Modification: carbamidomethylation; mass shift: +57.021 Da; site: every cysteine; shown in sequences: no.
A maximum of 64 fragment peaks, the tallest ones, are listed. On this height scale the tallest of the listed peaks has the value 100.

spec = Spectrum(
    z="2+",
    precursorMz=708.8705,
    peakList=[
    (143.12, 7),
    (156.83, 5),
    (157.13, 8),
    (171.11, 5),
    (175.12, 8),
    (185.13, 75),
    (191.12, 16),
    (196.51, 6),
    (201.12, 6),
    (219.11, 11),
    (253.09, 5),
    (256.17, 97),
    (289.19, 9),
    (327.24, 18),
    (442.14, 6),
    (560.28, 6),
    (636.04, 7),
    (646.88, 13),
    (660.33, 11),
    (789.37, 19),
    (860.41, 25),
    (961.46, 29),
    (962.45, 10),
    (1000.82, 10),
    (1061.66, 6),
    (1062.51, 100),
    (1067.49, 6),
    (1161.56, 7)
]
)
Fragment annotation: y3+ 289.19 | y7+ 660.33 | y8+ 789.37 | y9+ 860.41 | y10+ 961.46 | y11+ 1062.51 | y12+ 1161.56 | b2+ 185.13 | b3+ 256.17 | y2-NH3+ 201.12 | a2+ 157.13 | int AV-CO 143.12 | int AV 171.11
Possible identities:
  IAAVTTAEGDAQAAK	high, 99%
Modifications: none
Calculated mass: 1415.7256 Da
Backbone bonds with an ion: 8 of 14
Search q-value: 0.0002
Source protein: Mitochondrial prohibitin complex protein 1 (phb-1, Q9BKU4)
Species: Caenorhabditis elegans
Observed mass: 1415.726 Da

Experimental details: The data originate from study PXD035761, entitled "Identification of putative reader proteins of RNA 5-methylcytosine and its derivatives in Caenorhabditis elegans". Sample origin: Caenorhabditis elegans. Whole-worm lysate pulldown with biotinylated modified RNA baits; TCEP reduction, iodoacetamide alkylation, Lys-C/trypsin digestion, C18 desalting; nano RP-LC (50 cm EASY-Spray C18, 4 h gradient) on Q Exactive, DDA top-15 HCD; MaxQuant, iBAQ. Sample conditions: material: whole worm lysate, RNA bait pulldown; time: gravid adult; medium: NGM plates with E. coli HB101. Proteins were proteolysed with trypsin. MS instrument: Q Exactive. These are deconvoluted peaks, so an ion of higher charge, the precursor included, can appear at its 1+ m/z.